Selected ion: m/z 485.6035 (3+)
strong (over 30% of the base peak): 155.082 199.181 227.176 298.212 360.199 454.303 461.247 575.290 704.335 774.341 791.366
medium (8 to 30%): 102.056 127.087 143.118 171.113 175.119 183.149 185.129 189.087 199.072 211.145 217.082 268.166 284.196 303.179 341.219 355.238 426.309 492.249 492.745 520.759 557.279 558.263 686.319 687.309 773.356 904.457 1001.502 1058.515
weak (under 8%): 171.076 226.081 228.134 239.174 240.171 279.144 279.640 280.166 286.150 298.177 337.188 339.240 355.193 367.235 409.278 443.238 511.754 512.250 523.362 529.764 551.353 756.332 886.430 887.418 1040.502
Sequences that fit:
#1 LLAVGPLSENTGQR (99%)
Formula: C62H107N19O21
Theoretical neutral mass: 1453.7889 Da
Matched intensity: 93%
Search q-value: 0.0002
Protein match: Pyruvate carboxylase (SMACR_05967, A0A8S8ZUM7)
Residues: 1031-1044
Measured neutral mass: 1453.789 Da
Order not shown by the fragments: none
Peak labels: 102.06 immonium E | 127.09 GP-CO internal | 143.12 AV-CO internal | 155.08 GP internal | 171.11 AV internal | 175.12 y1 | 183.15 PL-CO internal | 185.13 LA internal | 189.09 SE-CO internal | 199.07 SE-H2O internal | 199.18 a2 | 211.15 PL internal | 217.08 SE internal | 227.18 b2 | 228.13 AVG internal | 268.17 GPL internal | 279.14 y5-H2O 2+ | 280.17 PLS-H2O internal | 284.20 LAV internal | 286.15 y2-NH3 | 298.18 PLS internal | 298.21 b3 | 303.18 y2 | 341.22 LAVG internal | 360.20 y3 | 367.24 VGPL internal | 426.31 a5 | 443.24 y4-H2O | 454.30 b5 | 461.25 y4 | 492.25 y9-H2O 2+ | 492.75 y9-NH3 2+ | 520.76 y10-H2O 2+ | 523.36 a6 | 529.76 y10 2+ | 551.35 b6 | 557.28 y5-H2O | 558.26 y5-NH3 | 575.29 y5 | 686.32 y6-H2O | 687.31 y6-NH3 | 704.34 y6 | 773.36 y7-H2O | 774.34 y7-NH3 | 791.37 y7 | 887.42 y8-NH3 | 904.46 y8 | 1001.50 y9 | 1058.52 y10

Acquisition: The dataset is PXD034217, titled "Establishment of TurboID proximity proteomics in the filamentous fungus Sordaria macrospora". Biological source: Sordaria macrospora. Sample conditions: material: mycelium; medium: Sordaria Westergaard's medium with 50 nM biotin and 40 mg/L arginine; time: 4 days growth; treatment: biotin boost 10 µM, 30 min; extract: biotin affinity purification (Strep-Tactin). The protease here was trypsin. Data acquired on Q Exactive HF. Where isotope peaks gave a fragment's charge, it was converted to its singly charged m/z.